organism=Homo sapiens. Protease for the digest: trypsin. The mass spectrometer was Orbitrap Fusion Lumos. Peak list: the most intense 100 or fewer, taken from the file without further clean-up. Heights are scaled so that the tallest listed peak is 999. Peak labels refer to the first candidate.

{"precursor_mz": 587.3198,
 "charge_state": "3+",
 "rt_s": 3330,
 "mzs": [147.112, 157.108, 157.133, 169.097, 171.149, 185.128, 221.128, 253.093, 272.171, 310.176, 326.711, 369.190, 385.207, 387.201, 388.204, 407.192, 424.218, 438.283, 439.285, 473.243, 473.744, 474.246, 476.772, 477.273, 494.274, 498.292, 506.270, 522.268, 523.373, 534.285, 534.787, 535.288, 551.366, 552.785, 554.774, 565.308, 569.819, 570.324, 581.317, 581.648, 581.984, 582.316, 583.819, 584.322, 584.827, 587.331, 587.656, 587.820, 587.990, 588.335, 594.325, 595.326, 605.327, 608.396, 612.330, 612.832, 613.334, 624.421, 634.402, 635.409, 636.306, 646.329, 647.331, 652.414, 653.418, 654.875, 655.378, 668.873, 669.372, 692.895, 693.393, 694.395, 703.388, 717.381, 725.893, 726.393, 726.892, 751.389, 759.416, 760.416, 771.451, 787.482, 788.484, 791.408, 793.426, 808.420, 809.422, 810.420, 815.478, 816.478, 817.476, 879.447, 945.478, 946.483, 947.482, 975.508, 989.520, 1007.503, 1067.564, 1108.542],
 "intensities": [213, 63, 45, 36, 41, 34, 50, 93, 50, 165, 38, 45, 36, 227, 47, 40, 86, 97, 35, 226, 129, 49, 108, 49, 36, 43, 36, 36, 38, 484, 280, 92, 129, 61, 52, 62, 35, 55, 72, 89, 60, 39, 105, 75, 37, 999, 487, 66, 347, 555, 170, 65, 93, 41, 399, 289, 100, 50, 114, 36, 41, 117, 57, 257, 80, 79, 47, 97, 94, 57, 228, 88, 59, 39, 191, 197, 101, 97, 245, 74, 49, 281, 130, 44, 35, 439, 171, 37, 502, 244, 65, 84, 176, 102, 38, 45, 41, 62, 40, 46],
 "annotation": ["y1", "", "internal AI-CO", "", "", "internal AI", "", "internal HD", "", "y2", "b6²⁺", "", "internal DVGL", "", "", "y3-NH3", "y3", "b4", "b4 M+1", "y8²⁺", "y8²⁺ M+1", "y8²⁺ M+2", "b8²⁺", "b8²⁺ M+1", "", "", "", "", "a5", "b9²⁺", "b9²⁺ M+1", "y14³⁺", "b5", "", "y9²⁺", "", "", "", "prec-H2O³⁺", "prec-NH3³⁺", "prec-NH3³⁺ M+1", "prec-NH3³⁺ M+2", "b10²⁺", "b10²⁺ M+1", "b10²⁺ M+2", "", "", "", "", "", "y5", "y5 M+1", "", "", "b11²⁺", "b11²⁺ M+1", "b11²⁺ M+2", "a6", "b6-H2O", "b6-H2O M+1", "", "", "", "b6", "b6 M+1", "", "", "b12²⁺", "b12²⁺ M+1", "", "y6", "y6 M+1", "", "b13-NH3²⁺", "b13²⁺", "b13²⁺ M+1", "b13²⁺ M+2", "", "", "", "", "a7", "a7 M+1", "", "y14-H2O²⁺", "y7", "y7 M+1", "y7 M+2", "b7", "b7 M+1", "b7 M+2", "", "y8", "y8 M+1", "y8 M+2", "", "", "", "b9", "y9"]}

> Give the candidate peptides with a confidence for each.
RPAILTYHDVGLNYK
Confidence: 0.99
Other contenders: none in contention
Looks chimeric with: APQQWATFAR, 2+, precursor 588.30. Ions: b2 169.097, y4 494.274, y5 565.308, y6 751.389, y7 879.447, y8 1007.503